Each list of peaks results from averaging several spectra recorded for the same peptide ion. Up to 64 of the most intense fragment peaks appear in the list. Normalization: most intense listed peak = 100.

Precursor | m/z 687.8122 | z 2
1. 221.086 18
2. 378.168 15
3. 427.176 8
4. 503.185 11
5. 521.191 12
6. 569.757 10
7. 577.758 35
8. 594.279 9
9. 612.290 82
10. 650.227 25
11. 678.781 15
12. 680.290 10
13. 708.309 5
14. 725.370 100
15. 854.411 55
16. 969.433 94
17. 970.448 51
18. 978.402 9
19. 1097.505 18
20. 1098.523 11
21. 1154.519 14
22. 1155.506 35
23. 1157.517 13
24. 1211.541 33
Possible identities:
* YGGGAN(+0.98)ELSAGYSK (very high, 99%)
Modifications: deamidation on N6
Formula: C59H87N15O23
Calculated mass: 1373.6099 Da
Explained intensity: 86%
Bonds covered: 8 of 13
Protein: Aquaporin PIP2-5 (PIP2-5, Q9XF58)
Position in protein: 154-167
Stretches of unproven order: G4-A5, S9-G11, Y12-K14
Matched peaks:
221.086 → b2
503.185 → b6-H2O
521.191 → b6
577.758 → y12++
594.279 → y6-H2O
612.290 → y6
650.227 → b7
678.781 → parent-H2O++
725.370 → y7
854.411 → y8
969.433 → y9
970.448 → y9 iso1
978.402 → b11
1097.505 → y11
1098.523 → y11 iso1
1154.519 → y12
1211.541 → y13

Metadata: organism=Zea mays. Fragmentation mode: CID.